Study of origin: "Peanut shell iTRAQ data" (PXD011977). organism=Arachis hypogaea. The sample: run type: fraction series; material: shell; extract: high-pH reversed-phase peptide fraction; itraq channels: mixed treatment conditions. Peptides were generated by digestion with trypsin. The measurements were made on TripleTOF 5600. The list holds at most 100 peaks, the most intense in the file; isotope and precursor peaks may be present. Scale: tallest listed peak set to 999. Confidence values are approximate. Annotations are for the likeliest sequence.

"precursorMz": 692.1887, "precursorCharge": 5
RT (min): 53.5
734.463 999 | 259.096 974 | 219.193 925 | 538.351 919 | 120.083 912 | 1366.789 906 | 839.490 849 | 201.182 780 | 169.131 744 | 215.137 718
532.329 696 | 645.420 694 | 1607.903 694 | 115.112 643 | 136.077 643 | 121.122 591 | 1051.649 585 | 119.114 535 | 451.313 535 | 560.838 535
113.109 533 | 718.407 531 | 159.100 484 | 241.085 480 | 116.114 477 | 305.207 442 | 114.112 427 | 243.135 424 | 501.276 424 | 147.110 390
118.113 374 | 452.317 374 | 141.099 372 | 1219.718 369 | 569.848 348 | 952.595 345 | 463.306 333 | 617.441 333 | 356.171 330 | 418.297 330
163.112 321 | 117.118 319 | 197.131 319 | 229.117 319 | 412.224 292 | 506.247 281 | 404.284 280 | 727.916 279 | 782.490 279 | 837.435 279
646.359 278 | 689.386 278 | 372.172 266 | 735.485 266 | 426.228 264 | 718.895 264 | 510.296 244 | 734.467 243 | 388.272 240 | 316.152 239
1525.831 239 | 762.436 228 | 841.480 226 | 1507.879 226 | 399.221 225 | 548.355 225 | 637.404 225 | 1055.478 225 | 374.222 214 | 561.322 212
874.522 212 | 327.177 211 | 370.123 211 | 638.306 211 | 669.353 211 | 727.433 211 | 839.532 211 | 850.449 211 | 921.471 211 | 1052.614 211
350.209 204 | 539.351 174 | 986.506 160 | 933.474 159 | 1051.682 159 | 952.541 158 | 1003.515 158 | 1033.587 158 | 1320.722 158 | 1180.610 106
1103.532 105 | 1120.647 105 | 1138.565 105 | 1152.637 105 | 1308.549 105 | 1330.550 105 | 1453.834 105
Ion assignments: y1 451.313, y2 538.351, y3 637.404, y4 734.467, b1 418.297, b2 532.329, b3 645.420, b4 782.490, b5 839.490, b6 952.595, b7 1051.649, b8^2 569.848, b10 1366.789, b11 1453.834, b11^2 727.433, b8-H2O^2 560.838, b11-H2O^2 718.407, b11-NH3^2 718.895, b13-H2O 1607.903, a3 617.441, int SVE 316.152, reporter ion 113.109, reporter ion 114.112, reporter ion 115.112, reporter ion 116.114, reporter ion 117.118, reporter ion 118.113, reporter ion 119.114, reporter ion 121.122, y2+i 539.351
Candidate sequences:
* (itraq8)-LNLHGIVSVESATLIEEEEIEIPVSK(itraq8)	99%
Modified residues: an iTRAQ 8-plex tag on the N-terminus and an iTRAQ 8-plex tag on K26
Chemical formula: C140[13C]14H258N36[15N]2O50
Theoretical neutral mass: 3455.9224 Da
Precursor error: -4.4 ppm
Bonds covered: 14 of 25
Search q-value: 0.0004
Source protein: Uncharacterized protein (Ahy_A07g037359, A0A445CIH8)
Taxon: Arachis hypogaea
Measured neutral mass: 3455.907 Da